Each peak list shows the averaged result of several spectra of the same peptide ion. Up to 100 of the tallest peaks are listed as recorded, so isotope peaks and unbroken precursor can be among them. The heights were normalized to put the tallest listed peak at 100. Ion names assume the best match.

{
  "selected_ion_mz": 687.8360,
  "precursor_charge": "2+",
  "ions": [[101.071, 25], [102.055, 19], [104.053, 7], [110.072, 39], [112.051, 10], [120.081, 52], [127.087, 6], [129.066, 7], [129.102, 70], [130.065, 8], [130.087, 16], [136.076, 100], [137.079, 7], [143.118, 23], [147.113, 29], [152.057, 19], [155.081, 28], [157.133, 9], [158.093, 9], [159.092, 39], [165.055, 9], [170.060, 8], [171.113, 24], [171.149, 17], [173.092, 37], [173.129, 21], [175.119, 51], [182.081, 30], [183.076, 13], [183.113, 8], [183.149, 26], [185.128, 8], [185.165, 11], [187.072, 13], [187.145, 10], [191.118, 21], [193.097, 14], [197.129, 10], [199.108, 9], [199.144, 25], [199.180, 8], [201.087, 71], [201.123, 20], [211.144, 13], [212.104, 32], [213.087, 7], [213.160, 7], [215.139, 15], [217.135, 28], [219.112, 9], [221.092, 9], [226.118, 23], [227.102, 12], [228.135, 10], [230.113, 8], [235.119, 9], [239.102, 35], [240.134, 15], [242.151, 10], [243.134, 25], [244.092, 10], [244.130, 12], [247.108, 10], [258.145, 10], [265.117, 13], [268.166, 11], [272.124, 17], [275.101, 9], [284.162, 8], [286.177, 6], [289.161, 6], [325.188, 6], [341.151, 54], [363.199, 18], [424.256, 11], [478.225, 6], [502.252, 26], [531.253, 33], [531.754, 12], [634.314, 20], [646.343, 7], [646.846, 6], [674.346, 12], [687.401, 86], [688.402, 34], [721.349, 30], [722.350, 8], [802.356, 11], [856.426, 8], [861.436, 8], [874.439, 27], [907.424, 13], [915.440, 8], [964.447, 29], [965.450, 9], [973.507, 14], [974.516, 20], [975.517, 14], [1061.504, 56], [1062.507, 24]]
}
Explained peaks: 175.12: y1 | 363.20: y3 | 478.23: y4 | 634.31: y6 | 721.35: y7 | 907.42: y8 | 964.45: y9 | 1061.50: y10 | 531.25: y10^2 | 201.09: b2 | 158.09: y1-17 | 183.08: b2-18 | 102.06: a1 | 173.09: a2 | 286.18: a3 | 226.12: internal-SGV-18 | 244.13: internal-SGV | 268.17: internal-LPG | 272.12: internal-GVD | 159.09: imm. W | 531.75: y10^2 isotope | 722.35: y7 isotope | 965.45: y9 isotope | 1062.51: y10 isotope
Best candidate: EALPGWSGVDSTR
P(correct): 99%
Other possibilities: nothing close
Modifications: none; Molecular formula: C59H91N17O21; Monoisotopic mass: 1373.6575 Da; Cleavages seen: 9 of 12; Protein match: UPF0313 protein YgiQ (ygiQ, Q46861); Protein positions: 229-241; Taxon: Escherichia coli; Residues whose order the peaks leave open: E1-A2, G8-V9, S11-T12

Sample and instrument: Source species: Escherichia coli. Ion dissociation was performed by HCD.